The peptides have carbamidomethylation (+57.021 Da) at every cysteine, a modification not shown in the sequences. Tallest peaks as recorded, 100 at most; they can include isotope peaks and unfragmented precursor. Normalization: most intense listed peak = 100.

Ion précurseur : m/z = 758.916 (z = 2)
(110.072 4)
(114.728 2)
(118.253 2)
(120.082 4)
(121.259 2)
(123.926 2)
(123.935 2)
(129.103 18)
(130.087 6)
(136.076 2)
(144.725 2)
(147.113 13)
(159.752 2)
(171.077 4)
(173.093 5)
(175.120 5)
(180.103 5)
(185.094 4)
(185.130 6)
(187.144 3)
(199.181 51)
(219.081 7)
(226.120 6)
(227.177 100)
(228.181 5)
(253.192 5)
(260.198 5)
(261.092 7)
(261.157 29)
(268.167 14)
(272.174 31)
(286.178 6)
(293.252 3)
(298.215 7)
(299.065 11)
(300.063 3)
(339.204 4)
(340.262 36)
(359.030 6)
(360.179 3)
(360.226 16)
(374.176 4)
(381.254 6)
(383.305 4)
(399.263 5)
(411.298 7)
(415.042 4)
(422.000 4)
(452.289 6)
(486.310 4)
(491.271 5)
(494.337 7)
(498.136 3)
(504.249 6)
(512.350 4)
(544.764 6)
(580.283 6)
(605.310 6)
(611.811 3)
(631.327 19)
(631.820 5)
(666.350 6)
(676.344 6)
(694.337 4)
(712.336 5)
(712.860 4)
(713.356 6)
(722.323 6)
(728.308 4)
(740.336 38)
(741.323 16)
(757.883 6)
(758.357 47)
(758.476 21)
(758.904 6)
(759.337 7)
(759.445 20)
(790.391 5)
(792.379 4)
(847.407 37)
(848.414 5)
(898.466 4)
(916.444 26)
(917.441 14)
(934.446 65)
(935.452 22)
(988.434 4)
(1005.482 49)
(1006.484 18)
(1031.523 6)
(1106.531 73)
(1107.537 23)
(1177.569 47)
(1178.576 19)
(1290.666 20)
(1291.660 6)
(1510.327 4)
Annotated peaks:
129.103,y1-H2O
130.087,y1-NH3
147.113,y1
173.093,internal AT
185.130,internal LA
199.181,a2
227.177,b2
228.181,b2+i
261.157,y2
268.167,internal LAT-H2O
286.178,internal LAT
298.215,internal LLA
340.262,b3
360.226,y3
383.305,a4
399.263,internal LLAT
411.298,b4
491.271,y4
494.337,b5-H2O
512.350,b5
544.764,y11-H2O²⁺
580.283,y12-H2O²⁺
605.310,y5
676.344,y6
790.391,y7
847.407,y8
848.414,y8+i
934.446,y9
935.452,y9+i
1005.482,y10
1006.484,y10+i
1106.531,y11
1107.537,y11+i
1177.569,y12
1178.576,y12+i
Ranked matches:
  LLLATASGNANMVNK (very high, 99%)
Modifications: none
Molecular formula: C64H113N19O21S
Share of listed intensity explained: 60%
From protein: Coatomer subunit beta' (COPB2, P35606)
Species: Homo sapiens

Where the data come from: Species sampled: Homo sapiens. The data were collected using HCD fragmentation.